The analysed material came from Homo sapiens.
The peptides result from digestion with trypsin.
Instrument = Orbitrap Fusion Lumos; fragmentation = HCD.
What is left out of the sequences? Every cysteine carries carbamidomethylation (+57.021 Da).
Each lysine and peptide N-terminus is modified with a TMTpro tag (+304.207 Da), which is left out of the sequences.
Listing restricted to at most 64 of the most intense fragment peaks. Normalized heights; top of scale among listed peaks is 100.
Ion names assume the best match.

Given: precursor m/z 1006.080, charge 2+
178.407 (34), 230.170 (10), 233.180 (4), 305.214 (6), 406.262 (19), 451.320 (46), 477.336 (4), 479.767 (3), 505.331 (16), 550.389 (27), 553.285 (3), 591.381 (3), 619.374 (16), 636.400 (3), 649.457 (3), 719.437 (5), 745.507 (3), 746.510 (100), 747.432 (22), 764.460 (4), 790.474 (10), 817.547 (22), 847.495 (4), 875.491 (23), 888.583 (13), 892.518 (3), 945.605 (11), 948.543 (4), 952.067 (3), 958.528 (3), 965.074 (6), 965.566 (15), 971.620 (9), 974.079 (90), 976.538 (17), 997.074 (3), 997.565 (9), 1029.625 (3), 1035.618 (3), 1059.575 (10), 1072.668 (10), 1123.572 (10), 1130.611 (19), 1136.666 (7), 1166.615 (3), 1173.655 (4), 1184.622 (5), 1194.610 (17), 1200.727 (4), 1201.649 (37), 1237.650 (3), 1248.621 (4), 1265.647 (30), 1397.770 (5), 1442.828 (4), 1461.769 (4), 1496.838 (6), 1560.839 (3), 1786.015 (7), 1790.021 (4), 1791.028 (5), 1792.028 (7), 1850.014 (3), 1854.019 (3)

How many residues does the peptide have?
Residues: 13.

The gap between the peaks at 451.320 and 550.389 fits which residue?
Between the peaks lies a gap of 99.069, matching valine (V), for which the residue mass is 99.068.

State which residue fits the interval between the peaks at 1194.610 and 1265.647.
Spacing 71.037 -> alanine (A), residue mass 71.037.

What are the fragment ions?
m/z 451.320: y1
m/z 550.389: y2
m/z 649.457: y3
m/z 746.510: y4
m/z 817.547: y5
m/z 888.583: y6
m/z 1035.618: y7
m/z 1136.666: y8
m/z 406.262: b1
m/z 505.331: b2
m/z 619.374: b3
m/z 747.432: b4
m/z 875.491: b5
m/z 976.538: b6
m/z 1123.572: b7
m/z 1194.610: b8
m/z 1265.647: b9
m/z 1461.769: b11
m/z 1560.839: b12
m/z 971.620: y7-CH4SO
m/z 1072.668: y8-CH4SO
m/z 1200.727: y9-CH4SO
m/z 1442.828: y11-CH4SO
m/z 958.528: b6-H2O
m/z 1059.575: b7-CH4SO
m/z 1130.611: b8-CH4SO
m/z 1201.649: b9-CH4SO
m/z 1248.621: b9-NH3
m/z 1397.770: b11-CH4SO
m/z 1496.838: b12-CH4SO
m/z 477.336: a2
m/z 591.381: a3
m/z 719.437: a4
m/z 847.495: a5
m/z 948.543: a6
m/z 1166.615: a8
m/z 1237.650: a9
m/z 974.079: p-CH4SO²⁺
m/z 997.074: p-H2O²⁺
m/z 997.565: p-NH3²⁺
m/z 305.214: whole tag

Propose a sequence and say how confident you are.
TVNQQTM(ox)AAPVVK 0.99

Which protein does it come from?
Protein PRRC2C (PRRC2C, Q9Y520), residues 1121 to 1133.

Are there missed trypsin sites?
There are none.

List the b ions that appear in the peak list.
b1, b2, b3, b4, b5, b6, b7, b8, b9, b11 and b12.

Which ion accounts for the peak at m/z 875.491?
The annotation at m/z 875.491 is b5, which stands for the first 5 residues (TVNQQ), charge 1+.